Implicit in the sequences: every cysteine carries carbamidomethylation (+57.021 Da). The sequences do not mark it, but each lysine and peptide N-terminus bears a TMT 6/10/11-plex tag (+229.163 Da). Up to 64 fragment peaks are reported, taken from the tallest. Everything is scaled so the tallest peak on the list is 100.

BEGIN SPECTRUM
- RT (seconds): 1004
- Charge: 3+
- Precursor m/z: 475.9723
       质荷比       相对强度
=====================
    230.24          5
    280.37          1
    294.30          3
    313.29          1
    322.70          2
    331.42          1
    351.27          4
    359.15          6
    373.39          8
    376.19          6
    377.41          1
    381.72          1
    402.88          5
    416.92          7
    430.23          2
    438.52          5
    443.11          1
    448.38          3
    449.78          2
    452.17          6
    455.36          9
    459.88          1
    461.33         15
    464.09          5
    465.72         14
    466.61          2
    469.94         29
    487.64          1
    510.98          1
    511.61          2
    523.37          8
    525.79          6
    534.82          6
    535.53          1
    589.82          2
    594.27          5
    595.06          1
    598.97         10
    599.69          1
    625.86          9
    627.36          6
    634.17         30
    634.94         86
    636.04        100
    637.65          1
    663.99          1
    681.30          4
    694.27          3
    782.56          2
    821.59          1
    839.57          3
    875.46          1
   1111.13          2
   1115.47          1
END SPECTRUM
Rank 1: KGTSAFK, probability 99%
Modified residues: only the fixed ones
Chemical formula: C57[13C]12H115N12[15N]3O16
Calculated mass: 1424.8960 Da
Precursor mass error: -0.6 ppm
Explained intensity: 23%
Bond coverage: 6 of 6
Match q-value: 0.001
Taxon: Mus musculus
Peak assignments: p-H2O^3+ = 469.94, y2 = 523.37, b3^2+ = 373.39, b4^2+ = 416.92, b5^2+ = 452.17, b2-NH3 = 627.36, b6^2+ = 525.79, y1-NH3 = 359.15, y1 = 376.19, y3 = 594.27, y4 = 681.30, y6 = 839.57, b1^2+ = 294.30, b2^2+ = 322.70, y5 = 782.56

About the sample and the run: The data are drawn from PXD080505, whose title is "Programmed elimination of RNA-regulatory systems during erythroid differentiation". Organisms in this study: Homo sapiens and Mus musculus. Conditions of this sample: material: sorted blood reticulocytes; method: TMT multiplexed, SPS-MS3 with FAIMS; fraction: BPRP fraction 07. The digest was prepared with trypsin. The method of fragmentation was CID. MS2 resolution: low (0.5 m/z tolerance).